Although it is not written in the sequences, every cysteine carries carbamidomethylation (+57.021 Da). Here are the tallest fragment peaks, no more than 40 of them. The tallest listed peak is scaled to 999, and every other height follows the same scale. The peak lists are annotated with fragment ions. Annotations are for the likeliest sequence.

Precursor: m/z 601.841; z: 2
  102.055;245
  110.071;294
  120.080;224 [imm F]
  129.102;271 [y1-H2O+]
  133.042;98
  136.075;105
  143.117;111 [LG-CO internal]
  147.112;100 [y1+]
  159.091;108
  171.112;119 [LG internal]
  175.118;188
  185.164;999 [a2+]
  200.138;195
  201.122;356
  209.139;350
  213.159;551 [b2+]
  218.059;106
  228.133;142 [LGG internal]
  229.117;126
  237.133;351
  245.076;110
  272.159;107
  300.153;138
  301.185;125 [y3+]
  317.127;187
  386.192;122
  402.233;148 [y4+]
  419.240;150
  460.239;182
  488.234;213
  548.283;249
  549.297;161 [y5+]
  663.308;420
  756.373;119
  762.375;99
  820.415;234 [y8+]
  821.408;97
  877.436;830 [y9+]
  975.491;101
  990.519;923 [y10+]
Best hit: LVLGGVDFTGPK (99%)
Modified residues: none
Calculated monoisotopic mass: 1201.6707 Da
Explained intensity: 51%
Bonds covered: 7 of 11
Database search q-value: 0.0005
Order not shown by the fragments: L1-V2, G5-D7, G10-P11

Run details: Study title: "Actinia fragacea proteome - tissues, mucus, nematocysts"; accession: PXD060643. The sample was sourced from Actinia fragacea. Sample conditions: extract: SDT buffer protein extract, trypsin digest. Proteolytic enzyme: trypsin. MS/MS on Q Exactive HF, fragmentation by HCD.